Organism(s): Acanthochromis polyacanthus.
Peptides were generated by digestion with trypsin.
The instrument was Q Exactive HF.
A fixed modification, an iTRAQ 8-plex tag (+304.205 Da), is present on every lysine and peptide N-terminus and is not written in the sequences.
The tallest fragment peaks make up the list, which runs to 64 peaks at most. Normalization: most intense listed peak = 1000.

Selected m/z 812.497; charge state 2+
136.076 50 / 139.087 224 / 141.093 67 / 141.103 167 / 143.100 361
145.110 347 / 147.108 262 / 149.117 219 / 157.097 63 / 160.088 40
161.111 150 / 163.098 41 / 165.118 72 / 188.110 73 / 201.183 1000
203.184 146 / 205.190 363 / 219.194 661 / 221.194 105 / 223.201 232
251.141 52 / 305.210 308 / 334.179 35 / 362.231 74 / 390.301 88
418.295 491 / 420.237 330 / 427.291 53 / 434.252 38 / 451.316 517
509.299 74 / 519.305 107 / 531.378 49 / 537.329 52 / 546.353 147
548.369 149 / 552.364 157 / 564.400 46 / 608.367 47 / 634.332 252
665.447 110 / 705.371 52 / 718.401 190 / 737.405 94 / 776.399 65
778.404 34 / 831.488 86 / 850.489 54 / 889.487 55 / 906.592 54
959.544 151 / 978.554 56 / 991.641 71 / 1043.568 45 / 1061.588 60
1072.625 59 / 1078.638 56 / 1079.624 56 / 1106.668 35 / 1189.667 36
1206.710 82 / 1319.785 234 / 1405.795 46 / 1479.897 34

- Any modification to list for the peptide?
  No, nothing to report.

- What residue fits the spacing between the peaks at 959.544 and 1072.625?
  Spacing 113.081 -> leucine or isoleucine (L/I), residue mass 113.084.

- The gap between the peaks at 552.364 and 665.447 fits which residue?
  Observed 113.083, residue mass 113.084, matched to leucine or isoleucine (L/I).

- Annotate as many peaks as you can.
  305.210 whole tag, 390.301 a(1), 418.295 b(1), 451.316 y(1), 546.353 b(2), 552.364 y(2), 665.447 y(3), 718.401 b(4), 831.488 b(5), 906.592 y(5), 959.544 b(6), 1072.625 b(7), 1078.638 y(7), 1189.667 y(8)-NH3

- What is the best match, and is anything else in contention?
  IQGDLQITK
ID confidence: 0.99

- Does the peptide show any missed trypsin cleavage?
  No missed cleavages.